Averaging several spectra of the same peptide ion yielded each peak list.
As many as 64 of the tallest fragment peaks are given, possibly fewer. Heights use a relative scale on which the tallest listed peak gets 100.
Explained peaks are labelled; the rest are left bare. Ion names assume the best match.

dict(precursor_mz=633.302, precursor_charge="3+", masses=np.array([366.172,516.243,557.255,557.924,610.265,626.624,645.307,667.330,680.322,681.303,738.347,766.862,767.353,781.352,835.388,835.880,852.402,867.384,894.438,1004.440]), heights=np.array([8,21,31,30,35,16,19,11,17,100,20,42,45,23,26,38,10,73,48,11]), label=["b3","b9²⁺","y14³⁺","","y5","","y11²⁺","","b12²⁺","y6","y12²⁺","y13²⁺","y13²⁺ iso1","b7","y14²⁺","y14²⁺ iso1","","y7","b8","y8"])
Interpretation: DIHGWTALHWAAFC[+57.0215]GR, 0.99
Modifications: carbamidomethylation on C14 | Calculated monoisotopic mass: 1896.8842 Da | Stretches of unproven order: D1-I2, T6-A7, F13-R16

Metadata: The sample comes from Zea mays. Fragmentation: CID.